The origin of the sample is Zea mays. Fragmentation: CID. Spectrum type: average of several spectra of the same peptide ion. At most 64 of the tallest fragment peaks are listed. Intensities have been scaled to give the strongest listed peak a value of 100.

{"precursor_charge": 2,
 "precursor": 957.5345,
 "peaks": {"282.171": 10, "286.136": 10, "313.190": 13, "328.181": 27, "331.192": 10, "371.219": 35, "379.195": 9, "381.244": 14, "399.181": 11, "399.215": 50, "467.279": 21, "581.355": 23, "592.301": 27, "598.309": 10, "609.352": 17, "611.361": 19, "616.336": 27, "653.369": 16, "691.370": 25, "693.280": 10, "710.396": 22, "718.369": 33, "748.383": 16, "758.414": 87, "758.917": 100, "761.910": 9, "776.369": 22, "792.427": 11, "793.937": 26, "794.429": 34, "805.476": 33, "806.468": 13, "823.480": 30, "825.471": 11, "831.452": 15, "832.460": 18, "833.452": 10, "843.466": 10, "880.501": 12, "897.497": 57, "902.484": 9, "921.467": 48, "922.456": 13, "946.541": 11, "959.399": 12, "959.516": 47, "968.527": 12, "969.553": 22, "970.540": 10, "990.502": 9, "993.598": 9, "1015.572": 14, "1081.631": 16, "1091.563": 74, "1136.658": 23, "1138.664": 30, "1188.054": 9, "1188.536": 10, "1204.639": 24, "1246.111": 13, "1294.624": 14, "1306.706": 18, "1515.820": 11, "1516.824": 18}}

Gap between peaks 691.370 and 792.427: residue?
Gap: 101.057 | Match: threonine (T) | Residue mass: 101.048

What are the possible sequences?
LDVAPLTLGIETVGGVMTK, 0.99

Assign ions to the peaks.
  758.917 y15^2 13C
  758.414 y15^2
  1091.563 y11
  399.215 b4
  921.467 y9
  371.219 a4
  794.429 y16^2 13C
  805.476 b8-18
  823.480 b8
  592.301 y6
  328.181 b3
  793.937 y16^2
  691.370 y7
  1204.639 y12
  581.355 a6
  710.396 b7
  1516.824 y15 13C
  609.352 b6
  381.244 int. VAPL
  806.468 b8-18 13C
  922.456 y9 13C
  880.501 b9
  792.427 y8
  1515.820 y15
  286.136 int. DVA
  843.466 y17^2
  379.195 y3
  993.598 b10

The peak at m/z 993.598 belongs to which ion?
m/z 993.598, ion b10, the first 10 residues (LDVAPLTLGI), charge 1+.

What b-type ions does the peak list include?
b3, b4, b6, b7, b8, b9 and b10.

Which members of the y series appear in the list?
y3, y6, y7, y8, y9, y11, y12, y15, y16 and y17.